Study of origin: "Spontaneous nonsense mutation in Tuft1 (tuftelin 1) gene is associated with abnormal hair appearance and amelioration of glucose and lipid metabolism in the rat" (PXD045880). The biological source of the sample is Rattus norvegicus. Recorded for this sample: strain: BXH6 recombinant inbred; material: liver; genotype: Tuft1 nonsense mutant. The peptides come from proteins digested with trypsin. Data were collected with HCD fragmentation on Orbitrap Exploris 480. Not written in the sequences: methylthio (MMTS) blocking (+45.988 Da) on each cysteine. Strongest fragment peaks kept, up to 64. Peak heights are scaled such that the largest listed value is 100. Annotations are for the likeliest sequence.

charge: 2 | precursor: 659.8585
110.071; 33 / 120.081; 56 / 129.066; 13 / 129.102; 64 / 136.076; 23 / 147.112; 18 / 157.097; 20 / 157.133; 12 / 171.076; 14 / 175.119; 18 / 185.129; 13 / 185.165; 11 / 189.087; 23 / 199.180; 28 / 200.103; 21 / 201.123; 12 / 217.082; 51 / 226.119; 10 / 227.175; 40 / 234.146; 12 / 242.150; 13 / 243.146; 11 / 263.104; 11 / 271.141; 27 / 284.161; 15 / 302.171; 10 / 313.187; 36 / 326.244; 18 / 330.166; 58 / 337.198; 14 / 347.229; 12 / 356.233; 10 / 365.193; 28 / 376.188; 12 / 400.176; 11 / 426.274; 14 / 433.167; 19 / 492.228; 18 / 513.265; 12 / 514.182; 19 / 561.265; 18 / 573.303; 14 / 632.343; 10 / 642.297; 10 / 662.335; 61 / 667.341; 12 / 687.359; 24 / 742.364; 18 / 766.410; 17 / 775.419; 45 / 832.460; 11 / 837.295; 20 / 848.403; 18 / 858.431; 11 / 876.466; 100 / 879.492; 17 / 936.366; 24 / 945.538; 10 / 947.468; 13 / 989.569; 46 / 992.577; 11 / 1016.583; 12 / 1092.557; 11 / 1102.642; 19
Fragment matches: 147.112 is y1+ +K; 492.228 is y4+ +SEE; 662.335 is y6+ +GL; 775.419 is y7+ +L; 876.466 is y8+ +T; 1102.642 is y10+ +LL; 217.082 is b2+ +TD; 330.166 is b3+ +L; 129.102 is y1-H2O+; 189.087 is a2+; 302.171 is a3+
Top candidate: TDLLTLGLSEEK [99%]
Molecular formula: C57H99N13O22
Theoretical neutral mass: 1317.7028 Da
Mass error: -0.2 ppm
Explained intensity: 33%
Bonds covered: 7 of 11
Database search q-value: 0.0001
Protein match: COMM domain containing 7 (Commd7, A0ABK0LV51)
Residues: 161-172
Order not fixed by the main ion series: T1-D2, G7-L8, S9-E11